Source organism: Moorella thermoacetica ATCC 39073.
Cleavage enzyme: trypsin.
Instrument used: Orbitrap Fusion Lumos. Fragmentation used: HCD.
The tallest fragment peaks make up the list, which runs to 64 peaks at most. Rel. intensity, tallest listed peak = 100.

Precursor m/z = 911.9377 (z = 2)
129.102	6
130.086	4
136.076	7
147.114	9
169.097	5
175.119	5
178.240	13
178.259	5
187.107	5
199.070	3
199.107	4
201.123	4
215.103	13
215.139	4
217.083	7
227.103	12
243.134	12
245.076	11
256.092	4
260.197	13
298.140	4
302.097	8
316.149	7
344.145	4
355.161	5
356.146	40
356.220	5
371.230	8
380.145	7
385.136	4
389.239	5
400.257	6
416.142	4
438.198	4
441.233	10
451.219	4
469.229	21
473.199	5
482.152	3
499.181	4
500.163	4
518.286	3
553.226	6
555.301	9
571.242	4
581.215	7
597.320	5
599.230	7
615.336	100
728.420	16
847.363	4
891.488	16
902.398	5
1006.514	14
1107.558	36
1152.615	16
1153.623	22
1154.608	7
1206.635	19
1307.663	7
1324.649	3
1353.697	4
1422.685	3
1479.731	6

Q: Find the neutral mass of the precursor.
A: Neutral mass = 2 × (m/z − 1.00728) = 1821.861 Da.

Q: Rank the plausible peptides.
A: VDEGN(deam)TVTDYLPEEIK
How sure: 0.98

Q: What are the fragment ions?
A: 615.336 (y5+) | 356.146 (int PEE) | 1107.558 (y9+) | 469.229 (int LPEE) | 1206.635 (y10+) | 728.420 (y6+) | 891.488 (y7+) | 1006.514 (y8+) | 215.103 (b2+) | 260.197 (y2+) | 227.103 (int PE) | 243.134 (int EI) | 245.076 (int DE) | 147.114 (y1+) | 302.097 (int DEG) | 371.230 (y3-H2O+) | 1307.663 (y11+) | 316.149 (a3+) | 217.083 (int N(deam)T) | 380.145 (int TDY) | 136.076 (imm Y) | 599.230 (b6-H2O+) | 129.102 (y1-H2O+) | 1479.731 (y13+) | 597.320 (y5-H2O+) | 389.239 (y3+) | 187.107 (a2+) | 215.139 (int EI-CO) | 130.086 (y1-NH3+) | 199.107 (int PE-CO) | 344.145 (b3+) | 201.123 (int TV) | 199.070 (int N(deam)T-H2O) | 518.286 (y4+) | 1422.685 (y12+)

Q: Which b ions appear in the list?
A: b2 and b3.

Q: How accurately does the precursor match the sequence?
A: The calculated m/z comes out at 911.9333, for an error of +4.8 ppm.